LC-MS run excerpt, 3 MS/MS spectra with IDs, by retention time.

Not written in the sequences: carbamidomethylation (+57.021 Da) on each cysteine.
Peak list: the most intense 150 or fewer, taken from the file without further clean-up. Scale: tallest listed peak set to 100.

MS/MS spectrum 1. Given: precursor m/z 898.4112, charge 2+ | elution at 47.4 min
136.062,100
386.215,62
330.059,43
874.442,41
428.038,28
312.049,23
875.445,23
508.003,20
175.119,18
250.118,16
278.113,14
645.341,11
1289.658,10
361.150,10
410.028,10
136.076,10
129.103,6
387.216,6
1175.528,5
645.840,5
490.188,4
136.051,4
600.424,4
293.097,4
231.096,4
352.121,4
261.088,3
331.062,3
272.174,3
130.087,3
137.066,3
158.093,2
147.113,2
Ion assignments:
m/z 175.119: y1
m/z 386.215: y3
m/z 874.442: y7
m/z 1175.528: y10
m/z 278.113: b2
m/z 158.093: y1-NH3
m/z 261.088: b2-NH3
m/z 361.150: b3-H2O
m/z 250.118: a2
m/z 136.076: imm Y
m/z 387.216: y3 13C
m/z 875.445: y7 13C
Possible peptides:
1. NYTEIEGDPLYDPNR (prob. 90%)

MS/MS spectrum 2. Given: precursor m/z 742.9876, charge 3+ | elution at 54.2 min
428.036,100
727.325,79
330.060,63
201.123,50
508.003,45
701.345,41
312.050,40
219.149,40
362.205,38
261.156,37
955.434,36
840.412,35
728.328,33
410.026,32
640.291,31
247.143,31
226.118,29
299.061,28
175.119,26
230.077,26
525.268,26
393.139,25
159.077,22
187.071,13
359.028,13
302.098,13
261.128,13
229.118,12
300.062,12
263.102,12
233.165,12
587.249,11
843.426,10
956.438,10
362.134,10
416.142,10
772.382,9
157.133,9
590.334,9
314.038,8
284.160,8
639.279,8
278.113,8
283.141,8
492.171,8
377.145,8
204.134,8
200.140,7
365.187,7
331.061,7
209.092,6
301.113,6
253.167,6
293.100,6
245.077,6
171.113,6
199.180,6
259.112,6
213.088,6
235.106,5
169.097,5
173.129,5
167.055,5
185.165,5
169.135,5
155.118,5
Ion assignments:
m/z 261.156: y2
m/z 362.205: y3
m/z 525.268: y4
m/z 640.291: y5
m/z 727.325: y6
m/z 840.412: y7
m/z 955.434: y8
m/z 247.143: b2
m/z 639.279: b5
m/z 219.149: a2
m/z 301.113: int(DAN)
m/z 302.098: int(DAD)
m/z 377.145: int(NDF)
m/z 393.139: int(YND)
m/z 416.142: int(DAND)
m/z 492.171: int(NDFD)
m/z 728.328: y6 13C
m/z 956.438: y8 13C
Possible peptides:
1. VFYNDFDANDADLSDYTNK (prob. 99%)

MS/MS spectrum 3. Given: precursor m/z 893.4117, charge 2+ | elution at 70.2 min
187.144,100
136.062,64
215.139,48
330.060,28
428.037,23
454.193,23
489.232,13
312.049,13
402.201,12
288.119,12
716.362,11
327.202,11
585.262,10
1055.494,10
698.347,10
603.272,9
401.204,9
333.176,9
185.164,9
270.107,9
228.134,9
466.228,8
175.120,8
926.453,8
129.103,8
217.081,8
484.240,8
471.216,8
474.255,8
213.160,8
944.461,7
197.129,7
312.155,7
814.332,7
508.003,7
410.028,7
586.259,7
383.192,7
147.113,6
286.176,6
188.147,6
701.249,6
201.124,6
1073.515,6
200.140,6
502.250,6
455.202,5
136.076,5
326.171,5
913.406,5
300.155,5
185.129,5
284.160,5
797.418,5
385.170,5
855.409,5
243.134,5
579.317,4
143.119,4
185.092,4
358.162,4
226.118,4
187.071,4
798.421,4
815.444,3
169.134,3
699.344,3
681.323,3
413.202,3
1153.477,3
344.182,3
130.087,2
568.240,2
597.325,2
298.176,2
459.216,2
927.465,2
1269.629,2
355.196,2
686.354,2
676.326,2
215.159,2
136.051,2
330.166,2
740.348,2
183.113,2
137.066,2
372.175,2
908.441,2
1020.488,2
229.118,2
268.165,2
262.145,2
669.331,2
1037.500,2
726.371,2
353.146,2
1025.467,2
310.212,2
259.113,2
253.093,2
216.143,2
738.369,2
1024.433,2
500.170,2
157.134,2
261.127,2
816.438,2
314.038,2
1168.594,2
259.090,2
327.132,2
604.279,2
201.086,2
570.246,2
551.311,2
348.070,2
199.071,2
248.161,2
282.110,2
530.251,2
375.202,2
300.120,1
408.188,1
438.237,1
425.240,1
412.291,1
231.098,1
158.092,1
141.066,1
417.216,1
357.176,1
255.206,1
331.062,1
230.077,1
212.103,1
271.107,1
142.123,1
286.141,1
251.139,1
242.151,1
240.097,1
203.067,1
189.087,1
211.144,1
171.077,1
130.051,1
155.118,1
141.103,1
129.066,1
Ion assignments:
m/z 147.113: y1
m/z 333.176: y3
m/z 500.170: y4
m/z 701.249: y6
m/z 814.332: y7
m/z 913.406: y8
m/z 215.139: b2
m/z 286.176: b3
m/z 401.204: b4
m/z 502.250: b5
m/z 129.103: y1-H2O
m/z 130.087: y1-NH3
m/z 402.201: y4-H3PO4
m/z 489.232: y5-H3PO4
m/z 603.272: y6-H3PO4
m/z 716.362: y7-H3PO4
m/z 944.461: y9-H3PO4
m/z 1024.433: y9-H2O
m/z 1073.515: y10-H3PO4
m/z 1153.477: y10-H2O
m/z 197.129: b2-H2O
m/z 268.165: b3-H2O
m/z 383.192: b4-H2O
m/z 484.240: b5-H2O
m/z 597.325: b6-H2O
m/z 726.371: b7-H2O
m/z 855.409: b8-H2O
m/z 1269.629: b12-NH3
m/z 187.144: a2
m/z 474.255: a5
m/z 157.134: int(LA-CO)
m/z 185.129: int(LA)
m/z 185.164: int(VL-CO)
m/z 187.071: int(AD)
m/z 189.087: int(DT-CO)
m/z 199.071: int(DT-H2O)
m/z 200.140: int(LN-CO)
m/z 201.124: int(EV-CO)
m/z 213.160: int(VL)
m/z 217.081: int(DT)
m/z 228.134: int(LN)
m/z 229.118: int(EV)
m/z 231.098: int(EE-CO)
m/z 243.134: int(LE)
m/z 259.090: int(EE)
m/z 270.107: int(ADT-H2O)
m/z 288.119: int(ADT)
m/z 300.155: int(LAD)
m/z 312.155: int(DTL-H2O)
m/z 326.171: int(TLE-H2O)
m/z 327.202: int(VLN)
m/z 330.166: int(DTL)
m/z 344.182: int(TLE)
m/z 358.162: int(EEV)
m/z 372.175: int(LEE)
m/z 188.147: a2 13C
m/z 216.143: b2 13C
m/z 604.279: y6-H3PO4 13C
Possible peptides:
1. TLADTLEEVLNSS[+79.9663]ADK (prob. 95%)

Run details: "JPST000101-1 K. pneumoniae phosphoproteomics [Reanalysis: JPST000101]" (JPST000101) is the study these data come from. Sample organism: Klebsiella pneumoniae. Protease used: trypsin. The mass spectrometer used for acquisition was TripleTOF 5600.